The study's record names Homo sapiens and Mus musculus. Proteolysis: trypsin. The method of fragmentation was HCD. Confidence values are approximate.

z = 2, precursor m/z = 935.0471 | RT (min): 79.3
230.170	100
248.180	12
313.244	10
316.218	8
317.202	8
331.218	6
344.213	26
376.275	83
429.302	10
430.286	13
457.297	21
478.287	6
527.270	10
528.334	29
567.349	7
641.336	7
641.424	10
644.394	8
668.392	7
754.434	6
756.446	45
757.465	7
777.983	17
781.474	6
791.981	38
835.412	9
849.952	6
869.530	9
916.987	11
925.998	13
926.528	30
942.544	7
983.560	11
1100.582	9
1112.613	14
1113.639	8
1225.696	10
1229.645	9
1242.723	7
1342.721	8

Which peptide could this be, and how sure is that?
1. [TMT6plex]-NLALDINELK[TMT6plex]PGN [high]

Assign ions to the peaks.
[(230.170, "cleaved tag"), (316.218, "a1"), (344.213, "b1"), (429.302, "a2"), (457.297, "b2"), (528.334, "b3"), (641.424, "b4"), (644.394, "y4"), (754.434, "y12-H2O 2+"), (756.446, "b5"), (791.981, "b10 2+"), (869.530, "b6"), (926.528, "p-NH3 2+"), (1112.613, "b8"), (1113.639, "y8"), (1225.696, "b9")]

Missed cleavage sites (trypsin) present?
No missed cleavages.

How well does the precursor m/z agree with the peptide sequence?
Calculated m/z 935.0459 implies an error of +1.3 ppm.

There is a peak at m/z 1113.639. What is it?
Ion y8 is the peak at m/z 1113.639: the last 8 residues (INELKPGN), charge 1+.

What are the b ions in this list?
b1, b2, b3, b4, b5, b6, b8, b9 and b10.